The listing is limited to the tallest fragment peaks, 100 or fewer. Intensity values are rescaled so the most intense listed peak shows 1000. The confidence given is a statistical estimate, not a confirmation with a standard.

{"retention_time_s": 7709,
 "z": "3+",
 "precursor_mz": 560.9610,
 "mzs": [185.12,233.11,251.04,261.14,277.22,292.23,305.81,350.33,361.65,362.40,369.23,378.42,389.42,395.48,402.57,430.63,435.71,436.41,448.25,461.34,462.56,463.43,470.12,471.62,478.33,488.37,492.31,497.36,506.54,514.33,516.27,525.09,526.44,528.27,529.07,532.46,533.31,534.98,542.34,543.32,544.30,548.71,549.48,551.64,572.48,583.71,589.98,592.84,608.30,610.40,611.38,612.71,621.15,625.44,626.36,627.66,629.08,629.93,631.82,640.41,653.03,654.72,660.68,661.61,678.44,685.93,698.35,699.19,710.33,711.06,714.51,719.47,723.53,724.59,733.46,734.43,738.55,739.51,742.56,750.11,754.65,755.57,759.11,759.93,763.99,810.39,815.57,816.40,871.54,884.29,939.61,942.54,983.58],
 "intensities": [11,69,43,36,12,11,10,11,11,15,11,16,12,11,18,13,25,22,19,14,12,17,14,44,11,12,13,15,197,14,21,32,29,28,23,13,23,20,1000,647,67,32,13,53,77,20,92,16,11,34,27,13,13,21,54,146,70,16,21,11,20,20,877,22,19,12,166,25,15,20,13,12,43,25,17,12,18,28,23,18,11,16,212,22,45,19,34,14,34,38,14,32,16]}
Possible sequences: {"HGLSSFIEALEQDVK(+8.01)": "fairly high"}
Elemental formula: C68[13C]6H117N17[15N]2O25 | Calculated monoisotopic mass: 1679.8610 Da | Cleavages seen: 4 of 14 | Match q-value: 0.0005 | Protein match: Coproporphyrinogen III oxidase (hemY, A0A0H3K8Y5) | Species: Staphylococcus aureus | Measured neutral mass: 1679.861 Da | Residues the ladder does not order: H1-I7, E11-K15
Assignments: 436.41: b8^2, 528.27: b10^2, 626.36: y5, 739.51: y6, 742.56: b7, 871.54: b8, 942.54: b9

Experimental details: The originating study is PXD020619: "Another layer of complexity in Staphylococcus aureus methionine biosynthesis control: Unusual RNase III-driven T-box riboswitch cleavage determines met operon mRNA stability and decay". The analysed material came from Staphylococcus aureus subsp. aureus str. Newman. Cleaved with trypsin. Fragmentation used: CID. Fragment tolerance: 0.5 m/z.